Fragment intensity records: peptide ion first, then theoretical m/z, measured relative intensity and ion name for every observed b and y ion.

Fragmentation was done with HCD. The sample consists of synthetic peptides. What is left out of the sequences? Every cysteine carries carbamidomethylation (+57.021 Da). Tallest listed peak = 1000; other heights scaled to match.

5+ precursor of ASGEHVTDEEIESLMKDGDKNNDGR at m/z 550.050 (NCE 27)
<pre>
(159.076 : 470) "b2"
(175.119 : 70) "y1"
(232.140 : 420) "y2"
(288.130 : 50) "y5++"
(347.167 : 30) "y3"
(352.178 : 100) "y6++"
(373.511 : 40) "y10+++"
(399.175 : 30) "b8++"
(417.191 : 60) "y11+++"
(438.202 : 280) "y8++"
(454.886 : 30) "y12+++"
(461.210 : 70) "y4"
(463.696 : 80) "b9++"
(482.199 : 80) "b5"
(483.897 : 280) "y13+++"
(495.715 : 120) "y9++"
(526.911 : 510) "y14+++"
(528.217 : 120) "b10++"
(559.763 : 240) "y10++"
(564.605 : 470) "y15+++"
(575.253 : 190) "y5"
(581.268 : 90) "b6"
(607.620 : 160) "y16+++"
(625.283 : 370) "y11++"
(649.281 : 40) "b12++"
(650.634 : 100) "y17+++"
(681.825 : 250) "y12++"
(682.315 : 210) "b7"
(688.976 : 160) "y18+++"
(703.348 : 100) "y6"
(722.659 : 320) "y19+++"
(725.341 : 950) "y13++"
(755.682 : 90) "y20+++"
(789.862 : 1000) "y14++"
(797.342 : 80) "b8"
(801.368 : 110) "y21+++"
(846.404 : 220) "y15++"
(910.926 : 70) "y16++"
(926.385 : 120) "b9"
(1055.428 : 120) "b10"
</pre>

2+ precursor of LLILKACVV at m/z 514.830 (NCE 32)
<pre>
(118.086 : 290) "y1"
(217.155 : 80) "y2"
(227.175 : 1000) "b2"
(340.259 : 160) "b3"
(377.185 : 60) "y3"
(401.746 : 20) "y7++"
(406.757 : 20) "b7++"
(448.222 : 30) "y4"
(453.344 : 30) "b4"
(576.317 : 410) "y5"
(652.476 : 30) "b6"
(689.401 : 630) "y6"
(802.486 : 950) "y7"
(812.506 : 200) "b7"
(911.575 : 70) "b8"
(915.570 : 150) "y8"
</pre>

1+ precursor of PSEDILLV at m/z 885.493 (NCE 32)
<pre>
(185.092 : 60) "b2"
(231.170 : 10) "y2"
(314.135 : 110) "b3"
(429.162 : 1000) "b4"
(542.246 : 580) "b5"
(655.330 : 350) "b6"
(768.414 : 90) "b7"
</pre>